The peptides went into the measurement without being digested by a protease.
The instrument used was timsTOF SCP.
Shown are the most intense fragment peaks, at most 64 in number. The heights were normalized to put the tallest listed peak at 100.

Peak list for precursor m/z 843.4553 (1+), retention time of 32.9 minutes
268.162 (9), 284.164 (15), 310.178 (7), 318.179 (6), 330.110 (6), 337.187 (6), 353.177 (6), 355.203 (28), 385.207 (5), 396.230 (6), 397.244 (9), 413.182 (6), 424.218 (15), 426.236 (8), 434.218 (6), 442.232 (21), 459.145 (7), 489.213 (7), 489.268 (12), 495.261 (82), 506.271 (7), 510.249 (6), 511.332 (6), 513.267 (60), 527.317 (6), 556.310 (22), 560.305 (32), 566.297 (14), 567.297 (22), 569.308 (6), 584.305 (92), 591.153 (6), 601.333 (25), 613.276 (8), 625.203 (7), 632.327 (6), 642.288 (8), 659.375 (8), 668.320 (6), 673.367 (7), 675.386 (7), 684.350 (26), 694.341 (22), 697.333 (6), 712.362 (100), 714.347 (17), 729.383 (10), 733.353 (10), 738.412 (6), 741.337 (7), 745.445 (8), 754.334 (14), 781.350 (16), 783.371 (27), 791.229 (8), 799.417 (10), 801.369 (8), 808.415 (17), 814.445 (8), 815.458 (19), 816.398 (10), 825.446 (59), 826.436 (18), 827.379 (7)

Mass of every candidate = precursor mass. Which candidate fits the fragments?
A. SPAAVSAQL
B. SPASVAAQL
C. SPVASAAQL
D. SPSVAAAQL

Option C. Compare the matched b and y ions: 5 for A, 5 for B, 9 for C and 5 for D.

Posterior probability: 99%
Fragment ions:
| m/z | ion |
|---|---|
| 268.162 | int. PVA |
| 284.164 | b3 |
| 337.187 | b4-H2O |
| 355.203 | b4 |
| 385.207 | y4-NH3 |
| 424.218 | b5-H2O |
| 426.236 | int. PVASA |
| 442.232 | b5 |
| 489.268 | y5 |
| 495.261 | b6-H2O |
| 513.267 | b6 |
| 556.310 | a7 |
| 560.305 | y6 |
| 566.297 | b7-H2O |
| 584.305 | b7 |
| 659.375 | y7 |
| 712.362 | b8 |
| 738.412 | y8-H2O |
| 825.446 | p-H2O |
| 826.436 | p-NH3 |